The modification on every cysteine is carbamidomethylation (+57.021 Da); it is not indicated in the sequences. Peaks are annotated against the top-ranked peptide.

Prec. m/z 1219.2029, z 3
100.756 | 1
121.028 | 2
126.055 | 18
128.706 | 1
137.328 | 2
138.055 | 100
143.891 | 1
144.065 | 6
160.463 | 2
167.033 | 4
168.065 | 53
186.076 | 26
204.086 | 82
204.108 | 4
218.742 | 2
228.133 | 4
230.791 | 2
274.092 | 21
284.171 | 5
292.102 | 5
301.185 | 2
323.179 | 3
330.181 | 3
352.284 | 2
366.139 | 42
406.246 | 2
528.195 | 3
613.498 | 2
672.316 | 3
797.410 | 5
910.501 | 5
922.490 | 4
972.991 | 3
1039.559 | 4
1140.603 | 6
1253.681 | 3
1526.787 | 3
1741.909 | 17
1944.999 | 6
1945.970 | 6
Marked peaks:
- y2, 284.171
- y7, 797.410
- y8, 910.501
- y9, 1039.559
- y10, 1140.603
- y11, 1253.681
- b3, 228.133
- oxonium HexNAc fragment, 138.055
- oxonium HexNAc fragment, 144.065
- oxonium HexNAc-2H2O, 168.065
- oxonium HexNAc-H2O, 186.076
- oxonium HexNAc, 204.086
- oxonium NeuAc-H2O, 274.092
- oxonium NeuAc, 292.102
- oxonium HexHexNAc, 366.139
- oxonium Hex2HexNAc, 528.195
- Y1^2, 972.991
- Y0, 1741.909
- Y1, 1944.999
Peptide call: GLGFN(HexNAc4Hex5NeuAc1)LTELAEAEIHK
Match probability: 0.90
Modifications: an N-glycan of composition HexNAc4Hex5NeuAc1 on N5
Theoretical neutral mass: 3654.5817 Da
Precursor mass error: +1.4 ppm
Intensity explained: 85%
Bond coverage: 7 of 15
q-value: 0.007
Precursor neutral mass: 3654.587 Da

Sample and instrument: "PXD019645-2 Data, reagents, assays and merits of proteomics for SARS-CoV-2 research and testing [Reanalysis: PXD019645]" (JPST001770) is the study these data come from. The study provides deep-scale proteomes of cell lines used in SARS-CoV-2 research (Calu-3, Caco-2, ACE2-transfected A549 and Vero E6) and follows proteome changes in Vero E6 cells on viral infection. It also builds spectral libraries for DIA and PRM assays of SARS-CoV-2 proteins. The protease used was trypsin. Instrument of acquisition: Orbitrap Fusion Lumos.